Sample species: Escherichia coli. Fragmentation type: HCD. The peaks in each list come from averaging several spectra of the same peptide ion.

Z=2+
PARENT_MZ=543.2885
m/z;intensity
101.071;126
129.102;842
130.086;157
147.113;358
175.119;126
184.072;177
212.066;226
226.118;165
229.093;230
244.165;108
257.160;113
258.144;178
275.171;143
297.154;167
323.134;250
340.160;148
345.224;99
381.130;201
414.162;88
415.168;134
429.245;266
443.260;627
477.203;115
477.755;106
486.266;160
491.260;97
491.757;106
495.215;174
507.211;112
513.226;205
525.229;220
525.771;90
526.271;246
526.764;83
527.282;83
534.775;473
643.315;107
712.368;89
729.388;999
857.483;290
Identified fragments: 147.113: y(1), 275.171: y(2), 443.260: y(4), 729.388: y(7), 857.483: y(8), 429.245: y(8) 2+, 486.266: y(9) 2+, 229.093: b(2), 643.315: b(6), 129.102: y(1)-H2O, 130.086: y(1)-NH3, 257.160: y(2)-H2O, 258.144: y(2)-NH3, 527.282: y(5)-NH3, 712.368: y(7)-NH3, 477.755: y(9)-NH3 2+, 212.066: b(2)-NH3, 340.160: b(3)-NH3, 534.775: prec-NH3 2+, 297.154: int(PAQ), 101.071: immonium Q
Top hit: NNKGQTPAQK
Estimated probability: 99%
Next best: none
Molecular formula: C44H76N16O16
Monoisotopic mass: 1084.5625 Da
Intensity explained: 68%
Protein match: Lipopolysaccharide export system protein LptA (lptA, P0ADV1)
Position in protein: 173-182
Taxon: Escherichia coli
Stretches of unproven order: G4-T6, P7-A8